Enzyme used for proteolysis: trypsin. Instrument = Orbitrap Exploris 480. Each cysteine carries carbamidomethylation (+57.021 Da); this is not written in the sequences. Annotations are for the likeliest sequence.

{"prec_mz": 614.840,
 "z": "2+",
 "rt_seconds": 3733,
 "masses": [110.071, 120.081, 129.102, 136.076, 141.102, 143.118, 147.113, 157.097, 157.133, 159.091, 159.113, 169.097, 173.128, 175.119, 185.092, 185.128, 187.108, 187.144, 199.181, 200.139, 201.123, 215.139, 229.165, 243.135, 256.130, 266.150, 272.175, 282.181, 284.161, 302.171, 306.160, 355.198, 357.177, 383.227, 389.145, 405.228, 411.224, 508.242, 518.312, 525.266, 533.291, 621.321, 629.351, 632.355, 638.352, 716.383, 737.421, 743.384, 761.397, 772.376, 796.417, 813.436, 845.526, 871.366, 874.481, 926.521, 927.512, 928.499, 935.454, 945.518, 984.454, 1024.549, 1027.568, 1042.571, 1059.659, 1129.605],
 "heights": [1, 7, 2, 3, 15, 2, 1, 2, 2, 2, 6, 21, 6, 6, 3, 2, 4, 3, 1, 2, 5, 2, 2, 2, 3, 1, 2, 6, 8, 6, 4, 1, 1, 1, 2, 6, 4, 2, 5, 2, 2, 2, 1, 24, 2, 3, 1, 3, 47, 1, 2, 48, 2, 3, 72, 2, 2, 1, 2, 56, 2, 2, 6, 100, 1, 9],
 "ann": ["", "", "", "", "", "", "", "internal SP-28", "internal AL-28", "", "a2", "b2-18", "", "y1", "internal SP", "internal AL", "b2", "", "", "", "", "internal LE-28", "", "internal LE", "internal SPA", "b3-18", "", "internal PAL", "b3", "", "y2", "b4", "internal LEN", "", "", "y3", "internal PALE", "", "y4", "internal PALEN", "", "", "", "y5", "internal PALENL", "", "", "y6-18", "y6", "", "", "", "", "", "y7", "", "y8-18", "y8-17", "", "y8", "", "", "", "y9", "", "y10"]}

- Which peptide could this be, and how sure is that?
  VSPALENLVMR (confidence 0.99)

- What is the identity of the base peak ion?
  At m/z 1042.571 the ion is y9, which denotes the last 9 residues (PALENLVMR), charge 1+.

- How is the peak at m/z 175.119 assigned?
  It is y1 at m/z 175.119: the last residue (R), charge 1+.

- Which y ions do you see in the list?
  y1, y2, y3, y4, y5, y6, y7, y8, y9 and y10.

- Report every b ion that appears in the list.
  b2, b3 and b4.